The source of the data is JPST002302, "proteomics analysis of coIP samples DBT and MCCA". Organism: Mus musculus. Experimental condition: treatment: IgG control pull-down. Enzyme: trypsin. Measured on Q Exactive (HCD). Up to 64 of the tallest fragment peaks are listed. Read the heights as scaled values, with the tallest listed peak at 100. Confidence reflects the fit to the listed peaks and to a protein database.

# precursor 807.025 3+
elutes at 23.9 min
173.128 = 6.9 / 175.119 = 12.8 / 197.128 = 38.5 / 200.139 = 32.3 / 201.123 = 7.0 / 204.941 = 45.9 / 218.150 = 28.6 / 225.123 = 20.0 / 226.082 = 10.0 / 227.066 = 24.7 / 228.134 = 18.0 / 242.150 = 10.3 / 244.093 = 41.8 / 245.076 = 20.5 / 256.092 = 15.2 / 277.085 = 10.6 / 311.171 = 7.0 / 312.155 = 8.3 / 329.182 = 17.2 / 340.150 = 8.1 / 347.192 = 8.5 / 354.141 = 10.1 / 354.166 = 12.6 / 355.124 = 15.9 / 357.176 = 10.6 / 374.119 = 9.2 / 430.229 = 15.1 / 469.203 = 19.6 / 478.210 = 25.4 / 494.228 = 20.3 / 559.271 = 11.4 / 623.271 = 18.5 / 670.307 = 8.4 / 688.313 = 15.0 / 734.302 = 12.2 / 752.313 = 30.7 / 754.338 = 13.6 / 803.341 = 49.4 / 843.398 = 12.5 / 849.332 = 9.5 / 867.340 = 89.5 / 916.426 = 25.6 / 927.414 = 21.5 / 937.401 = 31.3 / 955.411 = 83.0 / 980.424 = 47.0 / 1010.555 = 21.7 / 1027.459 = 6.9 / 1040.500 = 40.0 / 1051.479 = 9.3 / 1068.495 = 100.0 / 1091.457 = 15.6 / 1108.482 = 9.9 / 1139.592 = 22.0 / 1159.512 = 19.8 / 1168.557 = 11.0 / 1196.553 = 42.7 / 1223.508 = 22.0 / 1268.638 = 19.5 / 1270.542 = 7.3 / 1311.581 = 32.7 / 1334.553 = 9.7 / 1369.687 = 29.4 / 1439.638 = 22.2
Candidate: (-17.03)-QLEDERNSLQDQLDEEM(+15.99)EAK (confidence 0.99)
Modified residues: cyclisation to pyroglutamate on the N-terminus and oxidation on M17; Molecular formula: C97H155N27O43S; Calculated monoisotopic mass: 2418.0493 Da; Bonds covered: 14 of 19
Annotated peaks:
y2+	218.15
y3+	347.19
y4+	494.23
y5+	623.27
y6+	752.31
y7+	867.34
y8+	980.42
y9+	1108.48
y10+	1223.51
b2+	225.12
b3+	354.17
b6+	754.34
b8+	955.41
b8++	478.21
b9+	1068.50
b10+	1196.55
b11+	1311.58
b12+	1439.64
y2-H2O+	200.14
y2-NH3+	201.12
y3-H2O+	329.18
y4-CH4SO+	430.23
y5-CH4SO+	559.27
y6-CH4SO+	688.31
y6-H2O+	734.30
y7-CH4SO+	803.34
y7-H2O+	849.33
y8-CH4SO+	916.43
y9-NH3+	1091.46
y10-CH4SO+	1159.51
b8-H2O+	937.40
b8-H2O++	469.20
a2+	197.13
a8+	927.41
a9+	1040.50
a10+	1168.56
int. ED-H2O	227.07
int. LQ	242.15
int. QD	244.09
int. ED	245.08
int. EM(+15.99)	277.09
int. LQD	357.18
int. EDE	374.12